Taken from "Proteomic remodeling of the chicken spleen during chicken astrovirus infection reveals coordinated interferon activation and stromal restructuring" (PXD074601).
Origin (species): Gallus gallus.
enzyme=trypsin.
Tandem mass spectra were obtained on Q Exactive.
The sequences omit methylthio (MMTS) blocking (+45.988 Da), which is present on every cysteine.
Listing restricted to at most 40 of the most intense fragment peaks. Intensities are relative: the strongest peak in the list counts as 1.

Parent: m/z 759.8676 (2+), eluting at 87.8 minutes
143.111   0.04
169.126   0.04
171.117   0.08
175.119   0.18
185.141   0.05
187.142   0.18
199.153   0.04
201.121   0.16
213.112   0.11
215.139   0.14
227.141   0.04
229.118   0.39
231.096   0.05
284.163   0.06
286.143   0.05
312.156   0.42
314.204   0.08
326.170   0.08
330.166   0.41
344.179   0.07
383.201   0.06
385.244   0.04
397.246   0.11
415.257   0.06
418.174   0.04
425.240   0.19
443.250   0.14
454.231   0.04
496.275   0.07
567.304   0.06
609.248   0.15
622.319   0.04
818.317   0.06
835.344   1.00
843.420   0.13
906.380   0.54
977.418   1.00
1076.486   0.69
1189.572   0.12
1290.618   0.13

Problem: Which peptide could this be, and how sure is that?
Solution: VETIVAAPEGCVER [99%]

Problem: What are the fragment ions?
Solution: 175.119 = y1+, 187.142 = internal TI-CO, 201.121 = a2+, 215.139 = internal TI, 229.118 = b2+, 231.096 = internal ET, 312.156 = b3-H2O+, 326.170 = internal ETI-H2O, 330.166 = b3+, 344.179 = internal ETI, 385.244 = internal TIVA, 415.257 = a4+, 418.174 = y7++, 425.240 = b4-H2O+, 443.250 = b4+, 609.248 = y5+, 818.317 = y7-NH3+, 835.344 = y7+, 906.380 = y8+, 977.418 = y9+, 1076.486 = y10+, 1189.572 = y11+, 1290.618 = y12+

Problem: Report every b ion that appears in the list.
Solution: b2, b3 and b4.

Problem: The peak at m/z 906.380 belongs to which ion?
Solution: That peak, m/z 906.380, is y8+: the last 8 residues (APEGCVER), charge 1+.